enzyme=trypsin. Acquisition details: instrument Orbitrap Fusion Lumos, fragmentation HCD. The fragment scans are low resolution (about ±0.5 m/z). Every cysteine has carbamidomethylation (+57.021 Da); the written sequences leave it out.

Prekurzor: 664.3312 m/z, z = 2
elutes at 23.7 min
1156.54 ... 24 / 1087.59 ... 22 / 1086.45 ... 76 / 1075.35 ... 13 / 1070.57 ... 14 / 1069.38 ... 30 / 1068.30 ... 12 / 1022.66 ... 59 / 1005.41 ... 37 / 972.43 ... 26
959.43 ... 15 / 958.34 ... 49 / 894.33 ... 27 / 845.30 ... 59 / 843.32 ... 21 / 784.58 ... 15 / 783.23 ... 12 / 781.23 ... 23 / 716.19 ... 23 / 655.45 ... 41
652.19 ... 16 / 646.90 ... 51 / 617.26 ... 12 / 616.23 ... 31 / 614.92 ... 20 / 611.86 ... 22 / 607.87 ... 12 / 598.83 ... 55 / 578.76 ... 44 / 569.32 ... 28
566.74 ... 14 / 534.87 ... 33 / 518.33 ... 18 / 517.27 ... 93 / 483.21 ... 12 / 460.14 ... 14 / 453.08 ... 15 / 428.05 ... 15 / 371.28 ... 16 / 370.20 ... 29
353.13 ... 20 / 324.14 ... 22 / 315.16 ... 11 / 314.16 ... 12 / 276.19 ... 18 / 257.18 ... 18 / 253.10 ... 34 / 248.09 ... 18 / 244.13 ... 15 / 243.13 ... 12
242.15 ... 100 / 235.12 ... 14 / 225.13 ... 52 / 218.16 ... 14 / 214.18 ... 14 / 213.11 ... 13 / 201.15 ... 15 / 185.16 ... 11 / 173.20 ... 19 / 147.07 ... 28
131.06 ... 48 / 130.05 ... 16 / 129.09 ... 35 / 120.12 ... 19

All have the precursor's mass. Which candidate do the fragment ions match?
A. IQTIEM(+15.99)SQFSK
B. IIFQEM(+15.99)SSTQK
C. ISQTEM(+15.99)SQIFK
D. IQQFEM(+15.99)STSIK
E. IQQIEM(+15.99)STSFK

Answer: E
Counting the matched b and y ions gives 4 for A, 2 for B, 4 for C, 9 for D and 11 for E.

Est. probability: 0.99
What each peak is: 242.15: b2+, 1086.45: y9+, 845.30: y7+, 225.13: b2-NH3+, 958.34: y8+, 655.45: prec-H2O++, 129.09: y1-H2O+, 370.20: b3+, 147.07: y1+, 569.32: y5+, 716.19: y6+, 1087.59: y9+ M+1, 353.13: b3-NH3+, 120.12: F immonium, 276.19: y2-H2O+ or y5-H2O++, 959.43: y8+ M+1, 214.18: a2+, 607.87: y10++, 483.21: b4+